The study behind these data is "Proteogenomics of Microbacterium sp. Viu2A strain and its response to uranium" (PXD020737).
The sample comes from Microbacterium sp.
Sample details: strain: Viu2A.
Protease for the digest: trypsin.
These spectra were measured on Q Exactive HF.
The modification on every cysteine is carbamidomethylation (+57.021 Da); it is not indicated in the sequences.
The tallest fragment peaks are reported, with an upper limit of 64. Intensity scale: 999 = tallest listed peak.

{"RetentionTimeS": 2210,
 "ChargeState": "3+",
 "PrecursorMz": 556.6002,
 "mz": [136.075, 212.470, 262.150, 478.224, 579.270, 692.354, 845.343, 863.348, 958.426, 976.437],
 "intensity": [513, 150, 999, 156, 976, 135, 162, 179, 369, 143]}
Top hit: YSTGHTESIITTDSR
Confidence: high
Modifications: none
Molecular formula: C69H110N20O28
Theoretical neutral mass: 1666.7798 Da
Mass error: -0.6 ppm
Explained intensity: 96%
Backbone bonds with an ion: 5 of 14
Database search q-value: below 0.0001
Precursor neutral mass: 1666.779 Da
Residues whose order the peaks leave open: Y1-S8, T12-D13, S14-R15
Annotated peaks:
y2	262.150
y4	478.224
y5	579.270
y6	692.354
b8	863.348
b9	976.437
b8-H2O	845.343
b9-H2O	958.426
Imm-Y	136.075